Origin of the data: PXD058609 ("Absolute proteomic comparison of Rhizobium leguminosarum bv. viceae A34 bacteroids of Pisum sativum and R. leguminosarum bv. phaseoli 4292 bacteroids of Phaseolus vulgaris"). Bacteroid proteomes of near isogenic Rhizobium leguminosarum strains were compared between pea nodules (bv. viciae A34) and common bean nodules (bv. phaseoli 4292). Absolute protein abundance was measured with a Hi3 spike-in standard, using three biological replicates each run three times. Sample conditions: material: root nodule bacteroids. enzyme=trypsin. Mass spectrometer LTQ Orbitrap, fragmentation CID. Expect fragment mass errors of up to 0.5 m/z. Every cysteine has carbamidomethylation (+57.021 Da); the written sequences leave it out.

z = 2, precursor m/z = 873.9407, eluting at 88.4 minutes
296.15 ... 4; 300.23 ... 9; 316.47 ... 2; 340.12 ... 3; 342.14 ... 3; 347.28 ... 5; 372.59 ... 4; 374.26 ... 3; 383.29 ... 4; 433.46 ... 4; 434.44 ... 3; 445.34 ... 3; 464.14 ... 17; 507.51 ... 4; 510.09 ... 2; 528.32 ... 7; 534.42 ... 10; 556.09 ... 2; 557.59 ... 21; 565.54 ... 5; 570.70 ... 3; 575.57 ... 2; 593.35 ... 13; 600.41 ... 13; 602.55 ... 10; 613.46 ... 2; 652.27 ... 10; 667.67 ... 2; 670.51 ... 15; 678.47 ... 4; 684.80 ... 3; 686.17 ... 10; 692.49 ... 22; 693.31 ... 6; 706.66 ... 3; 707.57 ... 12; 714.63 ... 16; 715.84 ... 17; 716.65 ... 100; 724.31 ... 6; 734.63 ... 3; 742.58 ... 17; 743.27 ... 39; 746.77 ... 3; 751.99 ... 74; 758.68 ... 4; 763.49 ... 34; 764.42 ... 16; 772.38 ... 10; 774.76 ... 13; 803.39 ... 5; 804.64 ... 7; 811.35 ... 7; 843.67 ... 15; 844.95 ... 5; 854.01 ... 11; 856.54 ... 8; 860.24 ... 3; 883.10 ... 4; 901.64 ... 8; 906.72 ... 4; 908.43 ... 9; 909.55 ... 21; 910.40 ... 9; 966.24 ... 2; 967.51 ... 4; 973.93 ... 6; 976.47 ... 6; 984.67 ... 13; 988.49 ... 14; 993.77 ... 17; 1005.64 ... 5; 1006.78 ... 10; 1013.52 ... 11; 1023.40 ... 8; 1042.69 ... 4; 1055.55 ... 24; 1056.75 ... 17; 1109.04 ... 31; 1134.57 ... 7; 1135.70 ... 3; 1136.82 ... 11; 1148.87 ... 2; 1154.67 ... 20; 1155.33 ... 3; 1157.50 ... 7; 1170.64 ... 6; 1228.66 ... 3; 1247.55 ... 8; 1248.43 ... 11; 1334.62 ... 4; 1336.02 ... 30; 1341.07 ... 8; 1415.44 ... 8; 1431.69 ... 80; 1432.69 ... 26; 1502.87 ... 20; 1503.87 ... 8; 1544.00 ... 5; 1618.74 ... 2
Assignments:
m/z 464.14: y4
m/z 593.35: y5
m/z 613.46: b6
m/z 692.49: y6
m/z 693.31: y6 M+1
m/z 707.57: y13-H2O 2+
m/z 716.65: y13 2+
m/z 724.31: b7-H2O
m/z 742.58: b7
m/z 743.27: y14-H2O 2+
m/z 751.99: y14 2+
m/z 763.49: y7
m/z 764.42: y7 M+1
m/z 984.67: b9
m/z 988.49: y9-NH3
m/z 1005.64: y9
m/z 1055.55: b10
m/z 1134.57: y10
m/z 1135.70: y10 M+1
m/z 1136.82: b11-H2O
m/z 1154.67: b11
m/z 1334.62: y12
m/z 1431.69: y13
m/z 1432.69: y13 M+1
m/z 1502.87: y14
m/z 1503.87: y14 M+1
m/z 1544.00: b14
Peptide: MIAPSLEEIAVEMEGK [99%]
Modified residues: none; Molecular formula: C75H127N17O26S2; Theoretical neutral mass: 1745.8580 Da; Precursor error: +5.1 ppm; Backbone bonds with an ion: 10 of 15; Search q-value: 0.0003; Order not fixed by the main ion series: M1-I2, S5-L6, E8-I9, M13-E14, G15-K16